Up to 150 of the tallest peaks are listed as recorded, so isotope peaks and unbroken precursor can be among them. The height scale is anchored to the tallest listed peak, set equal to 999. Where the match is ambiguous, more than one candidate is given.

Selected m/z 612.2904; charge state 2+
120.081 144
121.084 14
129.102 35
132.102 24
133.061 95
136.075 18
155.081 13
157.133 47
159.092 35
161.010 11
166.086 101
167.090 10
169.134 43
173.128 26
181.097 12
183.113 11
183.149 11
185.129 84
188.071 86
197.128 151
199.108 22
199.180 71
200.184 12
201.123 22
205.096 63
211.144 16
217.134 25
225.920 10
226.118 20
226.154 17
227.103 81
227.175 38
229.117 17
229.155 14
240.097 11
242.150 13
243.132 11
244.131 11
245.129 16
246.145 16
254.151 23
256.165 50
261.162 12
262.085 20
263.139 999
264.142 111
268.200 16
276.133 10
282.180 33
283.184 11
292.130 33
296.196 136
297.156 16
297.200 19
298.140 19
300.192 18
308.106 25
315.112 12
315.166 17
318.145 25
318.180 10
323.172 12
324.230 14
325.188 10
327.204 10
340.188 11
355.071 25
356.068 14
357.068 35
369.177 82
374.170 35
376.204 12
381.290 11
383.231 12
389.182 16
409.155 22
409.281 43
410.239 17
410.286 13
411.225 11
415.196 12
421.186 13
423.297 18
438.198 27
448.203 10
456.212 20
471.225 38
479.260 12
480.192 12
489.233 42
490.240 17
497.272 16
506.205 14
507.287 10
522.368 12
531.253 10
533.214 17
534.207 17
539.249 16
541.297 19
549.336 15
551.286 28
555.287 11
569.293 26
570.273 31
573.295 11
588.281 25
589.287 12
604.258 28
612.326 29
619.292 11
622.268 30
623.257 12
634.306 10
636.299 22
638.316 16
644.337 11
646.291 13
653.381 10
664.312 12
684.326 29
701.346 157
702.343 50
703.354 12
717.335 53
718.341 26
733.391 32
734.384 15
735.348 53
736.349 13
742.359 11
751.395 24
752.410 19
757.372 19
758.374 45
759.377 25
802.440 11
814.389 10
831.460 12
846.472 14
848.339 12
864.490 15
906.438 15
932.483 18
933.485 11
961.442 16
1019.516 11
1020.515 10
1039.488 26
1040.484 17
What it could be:
1. IAAATC[Carbamidomethyl]FPEPF - secure
Chemical formula: C57H82N12O16S | Explained intensity: 45% | Cleavages seen: 7 of 10 | Organism: Homo sapiens | Precursor neutral mass: 1222.566 Da | Specificity: one end was not made by the enzyme
Ions assigned: [(120.081, "immonium F"), (121.084, "immonium F M+1"), (157.133, "a2"), (166.086, "y1"), (167.090, "y1 M+1"), (185.129, "b2"), (199.108, "int PE-CO"), (226.118, "int AAT-H2O"), (227.103, "int PE"), (244.131, "int AAT"), (245.129, "y2-H2O"), (256.165, "b3"), (262.085, "int TC[Carbamidomethyl]"), (263.139, "y2"), (264.142, "y2 M+1"), (308.106, "int C[Carbamidomethyl]F"), (315.166, "int AAAT"), (327.204, "b4"), (374.170, "y3-H2O"), (409.155, "int TC[Carbamidomethyl]F"), (410.239, "b5-H2O"), (471.225, "y4-H2O"), (480.192, "int ATC[Carbamidomethyl]F"), (489.233, "y4"), (490.240, "y4 M+1"), (506.205, "int TC[Carbamidomethyl]FP"), (570.273, "b6-H2O"), (588.281, "b6"), (589.287, "b6 M+1"), (636.299, "y5"), (717.335, "b7-H2O"), (718.341, "b7-H2O M+1"), (735.348, "b7"), (736.349, "b7 M+1"), (814.389, "b8-H2O"), (961.442, "b9")]

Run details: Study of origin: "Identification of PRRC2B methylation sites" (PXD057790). Material from Homo sapiens was analysed. The sample: strain: HEK 293T; extract: chymotrypsin digest. Proteolysis: chymotrypsin. Fragmentation: HCD; instrument: Q Exactive.